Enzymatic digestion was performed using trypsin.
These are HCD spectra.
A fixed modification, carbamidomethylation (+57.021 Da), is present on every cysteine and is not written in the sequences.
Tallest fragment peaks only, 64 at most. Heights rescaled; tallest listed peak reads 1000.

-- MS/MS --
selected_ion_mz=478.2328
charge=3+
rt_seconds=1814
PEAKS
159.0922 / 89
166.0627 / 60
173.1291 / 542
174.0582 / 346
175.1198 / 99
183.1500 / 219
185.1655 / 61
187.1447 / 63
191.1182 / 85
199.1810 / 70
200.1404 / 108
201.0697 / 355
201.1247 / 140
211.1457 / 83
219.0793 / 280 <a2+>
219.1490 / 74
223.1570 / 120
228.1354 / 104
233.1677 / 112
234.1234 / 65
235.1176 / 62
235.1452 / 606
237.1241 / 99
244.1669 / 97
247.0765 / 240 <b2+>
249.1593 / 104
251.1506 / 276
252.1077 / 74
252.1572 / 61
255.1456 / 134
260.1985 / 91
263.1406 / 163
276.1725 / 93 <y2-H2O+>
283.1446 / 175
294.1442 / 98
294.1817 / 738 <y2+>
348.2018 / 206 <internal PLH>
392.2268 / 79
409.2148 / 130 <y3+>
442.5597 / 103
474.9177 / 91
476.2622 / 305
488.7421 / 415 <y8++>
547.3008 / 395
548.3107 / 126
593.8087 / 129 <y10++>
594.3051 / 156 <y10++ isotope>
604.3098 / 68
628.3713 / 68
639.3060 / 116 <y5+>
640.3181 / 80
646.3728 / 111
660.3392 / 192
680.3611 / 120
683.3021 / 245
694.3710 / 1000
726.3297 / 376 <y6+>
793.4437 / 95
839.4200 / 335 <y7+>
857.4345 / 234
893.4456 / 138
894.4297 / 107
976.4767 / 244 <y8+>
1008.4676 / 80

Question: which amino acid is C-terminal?
Lysine (K).

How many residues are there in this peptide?
It has 12 residues.

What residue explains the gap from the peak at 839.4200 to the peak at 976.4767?
Between the peaks lies a gap of 137.0567, matching histidine (H), for which the residue mass is 137.0589.

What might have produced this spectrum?
MDPLHLSTEDFK
P(correct): 0.99
Also possible: none

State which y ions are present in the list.
y2, y3, y5, y6, y7, y8 and y10.

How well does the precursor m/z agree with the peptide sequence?
Expected m/z 478.2307; deviation +4.3 ppm.

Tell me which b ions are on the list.
b2.